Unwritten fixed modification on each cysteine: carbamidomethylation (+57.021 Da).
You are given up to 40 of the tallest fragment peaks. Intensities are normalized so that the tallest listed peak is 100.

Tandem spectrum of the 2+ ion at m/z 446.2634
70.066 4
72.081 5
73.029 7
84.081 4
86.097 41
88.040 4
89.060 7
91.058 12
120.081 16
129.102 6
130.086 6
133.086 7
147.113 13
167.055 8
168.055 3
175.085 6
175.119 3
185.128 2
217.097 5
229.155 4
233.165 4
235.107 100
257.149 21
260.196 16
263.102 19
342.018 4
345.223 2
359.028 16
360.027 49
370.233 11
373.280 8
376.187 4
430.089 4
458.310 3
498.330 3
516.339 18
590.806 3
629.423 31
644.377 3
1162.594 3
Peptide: DFIE[Methyl]ILK
Assignment confidence: 90%
Chemical formula: C43H70N8O12 | Error: +1.0 ppm | Neutral mass: 890.512 Da
What each peak is: Imm-K-NH3 = 84.081; Imm-L/I = 86.097; a1 = 88.040; Imm-F = 120.081; y1-H2O = 129.102; y1-NH3 = 130.086; y1 = 147.113; int. IE[Methyl]-CO = 229.155; a2 = 235.107; int. IE[Methyl] = 257.149; y2 = 260.196; b2 = 263.102; int. IE[Methyl]I = 370.233; y3 = 373.280; b3 = 376.187; y4-H2O = 498.330; y4 = 516.339; y5 = 629.423

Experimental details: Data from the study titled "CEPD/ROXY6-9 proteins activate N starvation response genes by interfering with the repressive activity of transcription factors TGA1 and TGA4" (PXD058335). The biological material was derived from Arabidopsis thaliana. Sample conditions: strain: Col-0; material: root; treatment: biotin 150 µM, 1 h; extract: streptavidin pull-down of biotinylated proteins. The peptides come from proteins digested with trypsin. Spectra were acquired on Q Exactive HF. The software merged each recognised isotope cluster into one peak at charge 1.